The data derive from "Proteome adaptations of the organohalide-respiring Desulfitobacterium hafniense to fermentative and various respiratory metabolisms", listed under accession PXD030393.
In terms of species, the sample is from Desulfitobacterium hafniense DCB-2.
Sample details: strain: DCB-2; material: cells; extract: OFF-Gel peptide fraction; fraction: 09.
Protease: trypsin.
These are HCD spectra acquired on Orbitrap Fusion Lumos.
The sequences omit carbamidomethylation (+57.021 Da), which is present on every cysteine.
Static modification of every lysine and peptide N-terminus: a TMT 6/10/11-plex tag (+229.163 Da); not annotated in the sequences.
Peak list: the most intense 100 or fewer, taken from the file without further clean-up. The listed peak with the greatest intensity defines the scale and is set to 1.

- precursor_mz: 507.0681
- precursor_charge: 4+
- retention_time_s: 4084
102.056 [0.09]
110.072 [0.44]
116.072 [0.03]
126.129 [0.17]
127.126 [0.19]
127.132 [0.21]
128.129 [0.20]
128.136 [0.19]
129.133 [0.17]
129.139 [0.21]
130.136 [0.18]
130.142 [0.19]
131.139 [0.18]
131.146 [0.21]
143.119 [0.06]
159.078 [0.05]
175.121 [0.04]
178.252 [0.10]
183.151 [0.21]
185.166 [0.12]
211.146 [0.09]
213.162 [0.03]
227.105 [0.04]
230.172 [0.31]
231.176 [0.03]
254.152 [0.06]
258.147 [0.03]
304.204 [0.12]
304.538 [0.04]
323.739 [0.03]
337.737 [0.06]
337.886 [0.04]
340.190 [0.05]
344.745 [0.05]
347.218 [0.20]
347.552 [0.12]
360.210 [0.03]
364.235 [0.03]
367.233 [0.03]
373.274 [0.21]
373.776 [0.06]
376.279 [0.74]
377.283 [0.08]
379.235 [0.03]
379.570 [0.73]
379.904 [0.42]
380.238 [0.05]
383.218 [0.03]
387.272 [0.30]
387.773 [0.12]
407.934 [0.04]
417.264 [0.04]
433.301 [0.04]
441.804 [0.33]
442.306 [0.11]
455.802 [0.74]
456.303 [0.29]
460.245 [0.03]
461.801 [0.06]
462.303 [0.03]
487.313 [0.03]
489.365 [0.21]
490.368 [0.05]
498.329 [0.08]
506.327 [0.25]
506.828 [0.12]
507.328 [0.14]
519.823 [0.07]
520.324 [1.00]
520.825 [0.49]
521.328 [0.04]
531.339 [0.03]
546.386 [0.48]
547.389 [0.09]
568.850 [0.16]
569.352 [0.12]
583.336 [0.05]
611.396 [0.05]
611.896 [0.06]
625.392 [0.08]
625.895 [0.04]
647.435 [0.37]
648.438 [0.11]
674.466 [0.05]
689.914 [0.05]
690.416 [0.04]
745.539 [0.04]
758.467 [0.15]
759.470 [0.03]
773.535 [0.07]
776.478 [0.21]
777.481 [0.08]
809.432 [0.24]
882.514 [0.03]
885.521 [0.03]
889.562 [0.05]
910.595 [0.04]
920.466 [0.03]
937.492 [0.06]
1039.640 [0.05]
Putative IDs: {"KSVHEPLQ(deam)TGLK": "99%"}
Elemental formula: C83[13C]12H160N19[15N]3O25
Precursor mass error: +9.6 ppm
Cleavages seen: 10 of 11
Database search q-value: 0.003
Protein's organism: Desulfitobacterium hafniense
Marked peaks:
  102.06 immonium E
  110.07 immonium H
  126.13 tag reporter
  127.13 tag reporter
  127.13 tag reporter
  128.13 tag reporter
  128.14 tag reporter
  129.13 tag reporter
  129.14 tag reporter
  130.14 tag reporter
  130.14 tag reporter
  131.14 tag reporter
  131.15 tag reporter
  159.08 TG internal
  183.15 PL-CO internal
  211.15 PL internal
  227.11 EP internal
  230.17 intact tag
  231.18 intact tag 13C
  304.20 b4^3
  304.54 b4^3 13C
  337.74 b2^2
  340.19 EPL internal
  347.22 b5^3
  347.55 b5^3 13C
  376.28 y1
  377.28 y1 13C
  379.57 b6^3
  379.90 b6^3 13C
  380.24 b6^3 13C2
  387.27 b3^2
  387.77 b3^2 13C
  417.26 b7^3
  455.80 b4^2
  456.30 b4^2 13C
  489.37 y2
  490.37 y2 13C
  520.32 b5^2
  520.83 b5^2 13C
  521.33 b5^2 13C2
  546.39 y3
  547.39 y3 13C
  568.85 b6^2
  569.35 b6^2 13C
  625.39 b7^2
  625.90 b7^2 13C
  647.44 y4
  648.44 y4 13C
  674.47 b2
  689.91 b8^2
  690.42 b8^2 13C
  745.54 a3
  758.47 y5-H2O
  759.47 y5-H2O 13C
  773.54 b3
  776.48 y5
  777.48 y5 13C
  889.56 y6
  910.60 b4
  1039.64 b5